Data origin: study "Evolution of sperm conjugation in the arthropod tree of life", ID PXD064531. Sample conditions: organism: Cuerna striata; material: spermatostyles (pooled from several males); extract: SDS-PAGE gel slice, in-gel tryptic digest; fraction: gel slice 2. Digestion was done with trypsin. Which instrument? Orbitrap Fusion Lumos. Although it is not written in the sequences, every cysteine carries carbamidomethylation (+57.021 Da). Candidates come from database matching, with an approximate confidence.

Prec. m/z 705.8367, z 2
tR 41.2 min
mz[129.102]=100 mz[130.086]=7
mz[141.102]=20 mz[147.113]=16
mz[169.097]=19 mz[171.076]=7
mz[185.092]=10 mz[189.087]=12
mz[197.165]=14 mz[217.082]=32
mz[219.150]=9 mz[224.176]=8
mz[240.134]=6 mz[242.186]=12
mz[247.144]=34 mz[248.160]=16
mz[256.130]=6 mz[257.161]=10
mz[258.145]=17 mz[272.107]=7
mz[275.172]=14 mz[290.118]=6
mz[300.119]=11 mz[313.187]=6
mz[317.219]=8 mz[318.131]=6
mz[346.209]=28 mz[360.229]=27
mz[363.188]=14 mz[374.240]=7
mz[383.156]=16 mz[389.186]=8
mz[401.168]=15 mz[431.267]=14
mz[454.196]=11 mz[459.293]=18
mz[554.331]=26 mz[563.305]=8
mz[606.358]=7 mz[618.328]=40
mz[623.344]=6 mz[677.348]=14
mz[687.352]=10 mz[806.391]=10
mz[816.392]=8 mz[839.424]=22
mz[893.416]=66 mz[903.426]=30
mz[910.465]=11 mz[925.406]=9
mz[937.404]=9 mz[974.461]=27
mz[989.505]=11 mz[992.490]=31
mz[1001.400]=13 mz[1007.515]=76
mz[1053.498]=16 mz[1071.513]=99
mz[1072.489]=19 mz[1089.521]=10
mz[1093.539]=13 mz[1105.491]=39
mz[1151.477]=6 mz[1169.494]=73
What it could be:
  TDTTVSENSIDTK: firm, 99%
Modified residues: none
Theoretical neutral mass: 1409.6522 Da
Share of listed intensity explained: 29%
Cleavages seen: 10 of 12
Peak assignments:
147.113,y1
248.160,y2
363.188,y3
563.305,y5
677.348,y6
806.391,y7
893.416,y8
992.490,y9
1093.539,y10
217.082,b2
318.131,b3
129.102,y1-H2O
130.086,y1-NH3
300.119,b3-H2O
401.168,b4-H2O
189.087,a2